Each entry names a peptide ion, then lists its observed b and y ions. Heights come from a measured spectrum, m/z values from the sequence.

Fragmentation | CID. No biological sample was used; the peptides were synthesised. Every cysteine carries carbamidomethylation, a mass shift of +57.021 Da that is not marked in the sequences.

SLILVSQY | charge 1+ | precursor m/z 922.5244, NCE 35
- 310.1397|3 y2
- 314.2074|15 b3
- 397.1718|6 y3
- 427.2915|34 b4
- 496.2402|26 y4
- 526.3599|100 b5
- 609.3243|24 y5
- 613.3920|38 b6
- 722.4083|14 y6
- 741.4505|67 b7

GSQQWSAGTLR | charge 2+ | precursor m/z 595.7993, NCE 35
- 175.1190|2 y1
- 273.1194|4 b3
- 288.2030|8 y2
- 389.2507|11 y3
- 395.7140|1 y7^2
- 401.1779|14 b4
- 446.2722|36 y4
- 459.7432|3 y8^2
- 517.3093|28 y5
- 523.7725|15 y9^2
- 567.2885|17 y10^2
- 587.2573|100 b5
- 604.3413|67 y6
- 674.2892|12 b6
- 745.3264|13 b7
- 790.4206|51 y7
- 802.3478|6 b8
- 903.3955|4 b9
- 918.4792|25 y8
- 1016.4796|5 b10

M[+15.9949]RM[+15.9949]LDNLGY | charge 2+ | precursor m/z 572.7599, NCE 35
- 182.0812|19 y1
- 239.1026|43 y2
- 282.6353|1 b4^2
- 304.1438|2 b2
- 352.1867|10 y3
- 397.1702|4 b6^2
- 451.1792|4 b3
- 453.7122|63 b7^2
- 466.2296|9 y4
- 482.2230|100 b8^2
- 499.2422|2 y8^2
- 564.2632|57 b4
- 581.2566|2 y5
- 679.2902|14 b5
- 694.3406|2 y6
- 793.3331|20 b6
- 841.3760|3 y7
- 906.4172|77 b7
- 963.4387|31 b8
- 997.4772|2 y8